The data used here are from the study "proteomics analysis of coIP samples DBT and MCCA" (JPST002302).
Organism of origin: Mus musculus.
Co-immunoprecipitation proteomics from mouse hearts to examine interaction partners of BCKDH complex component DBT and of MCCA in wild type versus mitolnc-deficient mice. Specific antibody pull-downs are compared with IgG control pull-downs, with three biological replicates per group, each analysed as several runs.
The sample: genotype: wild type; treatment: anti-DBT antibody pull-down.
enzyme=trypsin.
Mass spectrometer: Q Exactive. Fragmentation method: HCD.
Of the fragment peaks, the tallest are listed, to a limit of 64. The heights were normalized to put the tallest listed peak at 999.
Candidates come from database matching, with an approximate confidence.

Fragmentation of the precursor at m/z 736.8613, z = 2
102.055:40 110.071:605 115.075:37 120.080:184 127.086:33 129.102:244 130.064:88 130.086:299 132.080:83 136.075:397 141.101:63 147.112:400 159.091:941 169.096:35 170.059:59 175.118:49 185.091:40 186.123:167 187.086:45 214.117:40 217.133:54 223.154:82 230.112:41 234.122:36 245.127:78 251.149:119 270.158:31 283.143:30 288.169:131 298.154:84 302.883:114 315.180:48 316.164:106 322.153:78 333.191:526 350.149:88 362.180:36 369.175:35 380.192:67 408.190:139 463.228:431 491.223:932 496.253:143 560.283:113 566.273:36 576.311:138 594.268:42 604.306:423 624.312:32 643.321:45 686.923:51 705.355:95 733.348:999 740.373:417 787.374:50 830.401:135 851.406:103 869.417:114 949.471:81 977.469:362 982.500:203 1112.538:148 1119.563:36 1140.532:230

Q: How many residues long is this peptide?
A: It contains 11 residues.

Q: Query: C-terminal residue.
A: K (lysine).

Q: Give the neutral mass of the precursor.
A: M = (m/z − 1.00728) × 2 = 1471.708 Da.

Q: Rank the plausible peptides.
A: (pyro)-QELHLEPFYWK
Posterior probability: 99%
Other possibilities: none in contention

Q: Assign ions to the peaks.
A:
mz,ion
102.055,immonium E
110.071,immonium H
120.080,immonium F
129.102,y1-H2O
130.086,y1-NH3
136.075,immonium Y
147.112,y1
159.091,immonium W
217.133,int PF-CO
223.154,int LH-CO
245.127,int PF
251.149,int LH
315.180,y2-H2O
316.164,y2-NH3
322.153,int YW-CO
333.191,y2
350.149,int YW
362.180,y5-NH3++
380.192,int ELH
408.190,int PFY
463.228,a4
491.223,b4
496.253,y3
560.283,y8++
576.311,a5
594.268,int PFYW
604.306,b5
643.321,y4
705.355,a6
733.348,b6
740.373,y5
830.401,b7
851.406,y6-H2O
869.417,y6
949.471,a8
977.469,b8
982.500,y7
1112.538,a9
1119.563,y8
1140.532,b9

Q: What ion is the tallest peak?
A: Ion: b6. m/z: 733.348. Corresponds to the first 6 residues (QELHLE), charge 1+.